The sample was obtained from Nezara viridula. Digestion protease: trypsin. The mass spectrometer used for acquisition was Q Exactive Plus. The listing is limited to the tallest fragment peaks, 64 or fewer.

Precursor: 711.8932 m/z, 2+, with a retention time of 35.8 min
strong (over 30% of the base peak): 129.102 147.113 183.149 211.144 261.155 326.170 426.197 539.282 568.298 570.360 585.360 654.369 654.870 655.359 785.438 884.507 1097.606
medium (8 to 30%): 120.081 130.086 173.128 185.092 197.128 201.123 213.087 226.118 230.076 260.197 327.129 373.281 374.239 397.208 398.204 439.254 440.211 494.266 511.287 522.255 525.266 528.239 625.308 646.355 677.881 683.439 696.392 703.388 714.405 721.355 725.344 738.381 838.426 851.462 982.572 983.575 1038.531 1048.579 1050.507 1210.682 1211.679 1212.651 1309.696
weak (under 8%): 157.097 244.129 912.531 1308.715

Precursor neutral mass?
1421.772 Da [(m/z − 1.00728) × 2].

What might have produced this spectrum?
LPDNVVAEPDLIK (0.99)

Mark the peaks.
129.102 y1-H2O+; 130.086 y1-NH3+; 147.113 y1+; 183.149 a2+; 185.092 internal-PD-CO; 211.144 b2+; 213.087 internal-PD; 230.076 internal-DN; 260.197 y2+; 326.170 b3+; 327.129 internal-PDN; 373.281 y3+; 397.208 internal-VAEP; 426.197 internal-PDNV; 439.254 internal-PDLI; 440.211 b4+; 511.287 a5+; 522.255 b5-NH3+; 525.266 internal-PDNVV; 539.282 b5+; 585.360 y5+; 655.359 y12++; 696.392 y6-H2O+; 703.388 p-NH3++; 714.405 y6+; 785.438 y7+; 838.426 b8+; 884.507 y8+; 983.575 y9+; 1050.507 b10+; 1097.606 y10+; 1212.651 y11+; 1309.696 y12+

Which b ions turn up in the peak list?
b2, b3, b4, b5, b8 and b10.